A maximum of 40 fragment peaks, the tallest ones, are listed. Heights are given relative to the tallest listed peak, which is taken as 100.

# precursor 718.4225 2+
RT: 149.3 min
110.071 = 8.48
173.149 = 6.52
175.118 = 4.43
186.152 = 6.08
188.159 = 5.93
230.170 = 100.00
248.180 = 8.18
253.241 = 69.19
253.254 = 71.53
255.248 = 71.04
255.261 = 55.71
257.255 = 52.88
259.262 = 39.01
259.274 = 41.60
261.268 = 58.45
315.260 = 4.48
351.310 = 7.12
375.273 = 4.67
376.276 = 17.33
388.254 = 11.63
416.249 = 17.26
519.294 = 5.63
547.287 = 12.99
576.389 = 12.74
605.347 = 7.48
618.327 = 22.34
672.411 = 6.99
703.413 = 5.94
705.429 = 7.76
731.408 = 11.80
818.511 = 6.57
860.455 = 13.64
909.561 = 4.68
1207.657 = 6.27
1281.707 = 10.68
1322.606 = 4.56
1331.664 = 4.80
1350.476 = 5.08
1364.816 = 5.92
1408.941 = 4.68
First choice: [TMT6plex]-WMALESLK[TMT6plex] (confidence 0.99)
Modified residues: a TMT 6/10/11-plex tag on the N-terminus and a TMT 6/10/11-plex tag on K8 | Bonds covered: 6 of 7 | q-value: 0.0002 | Precursor neutral mass: 1434.830 Da | Order not shown by the fragments: S6-L7
Peak annotations: 230.170 [tag ion], 376.276 [y1], 388.254 [a1], 416.249 [b1], 519.294 [a2], 547.287 [b2], 576.389 [y3], 618.327 [b3], 703.413 [a4], 705.429 [y4], 731.408 [b4], 818.511 [y5], 860.455 [b5]

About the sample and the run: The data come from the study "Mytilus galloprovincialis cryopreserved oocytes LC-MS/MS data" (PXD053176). Taxonomy: Mytilus galloprovincialis. Experimental condition: material: oocytes; multiplexed conditions: seawater control, DMSO 1.5 M, ethylene glycol 1.5 M, each cryoprotectant with flash freezing or monitored slow freezing; fraction: 7. The protease here was trypsin. MS/MS acquired on LTQ Orbitrap Elite.